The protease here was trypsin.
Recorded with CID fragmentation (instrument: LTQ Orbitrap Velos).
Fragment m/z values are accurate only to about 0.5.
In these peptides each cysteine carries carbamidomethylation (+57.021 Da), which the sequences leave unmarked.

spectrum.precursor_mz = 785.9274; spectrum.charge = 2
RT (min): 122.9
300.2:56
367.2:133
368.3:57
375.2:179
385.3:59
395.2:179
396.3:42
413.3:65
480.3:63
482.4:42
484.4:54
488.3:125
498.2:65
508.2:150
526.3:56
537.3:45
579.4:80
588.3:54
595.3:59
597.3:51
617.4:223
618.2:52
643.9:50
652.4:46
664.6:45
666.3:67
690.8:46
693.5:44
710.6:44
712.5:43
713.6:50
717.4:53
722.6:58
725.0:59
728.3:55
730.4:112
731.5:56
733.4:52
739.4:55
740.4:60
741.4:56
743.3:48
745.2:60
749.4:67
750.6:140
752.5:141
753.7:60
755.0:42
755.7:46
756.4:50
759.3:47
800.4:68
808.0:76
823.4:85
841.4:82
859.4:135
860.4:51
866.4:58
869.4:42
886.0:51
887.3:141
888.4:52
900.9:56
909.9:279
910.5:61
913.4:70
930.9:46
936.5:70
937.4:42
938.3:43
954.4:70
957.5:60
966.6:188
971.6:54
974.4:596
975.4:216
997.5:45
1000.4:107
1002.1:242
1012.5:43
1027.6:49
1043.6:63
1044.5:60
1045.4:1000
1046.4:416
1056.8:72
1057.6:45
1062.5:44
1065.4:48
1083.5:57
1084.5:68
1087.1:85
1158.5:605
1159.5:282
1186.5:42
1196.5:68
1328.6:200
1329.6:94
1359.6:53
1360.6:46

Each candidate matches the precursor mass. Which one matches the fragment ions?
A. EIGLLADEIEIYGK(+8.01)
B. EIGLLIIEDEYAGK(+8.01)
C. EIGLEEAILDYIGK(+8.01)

The answer is A.

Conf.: 99%
Peaks accounted for: 375.2 y3, 488.3 y4, 617.4 y5, 730.4 y6, 859.4 y7, 974.4 y8, 1045.4 y9, 1158.5 y10, 1328.6 y12, 300.2 b3, 413.3 b4, 526.3 b5, 597.3 b6, 841.4 b8, 954.4 b9, 1083.5 b10, 1196.5 b11, 1359.6 b12, 957.5 y8-NH3, 1027.6 y9-H2O, 395.2 b4-H2O, 508.2 b5-H2O, 579.4 b6-H2O, 823.4 b8-H2O, 936.5 b9-H2O, 1065.4 b10-H2O, 498.2 a5, 396.3 b4-H2O isotope, 618.2 y5 isotope, 731.5 y6 isotope, 860.4 y7 isotope, 937.4 b9-H2O isotope, 975.4 y8 isotope, 1046.4 y9 isotope, 1159.5 y10 isotope, 1329.6 y12 isotope, 1360.6 b12 isotope